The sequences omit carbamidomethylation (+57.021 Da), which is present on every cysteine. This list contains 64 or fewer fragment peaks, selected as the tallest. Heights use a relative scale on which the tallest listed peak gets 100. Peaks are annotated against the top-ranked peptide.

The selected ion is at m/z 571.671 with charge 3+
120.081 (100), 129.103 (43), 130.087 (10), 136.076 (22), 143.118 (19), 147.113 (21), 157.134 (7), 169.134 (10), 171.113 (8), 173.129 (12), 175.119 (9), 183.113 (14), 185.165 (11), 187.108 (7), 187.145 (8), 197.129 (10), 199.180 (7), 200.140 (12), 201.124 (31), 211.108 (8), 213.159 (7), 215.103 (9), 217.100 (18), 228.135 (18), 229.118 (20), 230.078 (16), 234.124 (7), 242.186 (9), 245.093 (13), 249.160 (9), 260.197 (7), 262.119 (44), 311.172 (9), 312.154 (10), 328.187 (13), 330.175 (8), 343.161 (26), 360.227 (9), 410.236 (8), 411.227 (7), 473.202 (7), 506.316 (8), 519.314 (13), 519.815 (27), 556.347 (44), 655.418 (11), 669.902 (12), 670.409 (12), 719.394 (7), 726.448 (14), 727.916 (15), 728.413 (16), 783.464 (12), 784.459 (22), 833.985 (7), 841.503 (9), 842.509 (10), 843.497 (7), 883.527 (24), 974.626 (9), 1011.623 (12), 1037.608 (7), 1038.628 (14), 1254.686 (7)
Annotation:
- y1 +K, 147.113
- y3 +NV, 360.227
- y5 +PV, 556.347
- y6 +V, 655.418
- y7 +E, 784.459
- y8 +V, 883.527
- y9 +K, 1011.623
- y9++, 506.316
- y12++ +DVL, 669.902
- y13++ +I, 726.448
- y14++ +N, 783.464
- b2 +FN, 262.119
- y1-H2O, 129.103
- y1-NH3, 130.087
- b2-NH3, 245.093
- b4-NH3, 473.202
- a2, 234.124
- int. PVN, 311.172
- int. IDV, 328.187
- int. NID, 343.161
- immonium F, 120.081
- y12++ iso1, 670.409
Proposed peptide: FNIDVLKVEVPVNVK
Probability correct: 0.99
Close rivals: n/a
Elemental formula: C80H133N19O22
Calculated monoisotopic mass: 1711.9873 Da
Explained intensity: 49%
Bonds covered: 10 of 14
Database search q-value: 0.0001
Order not fixed by the main ion series: D4-L6, P11-V12, N13-V14

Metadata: Protease for the digest: trypsin.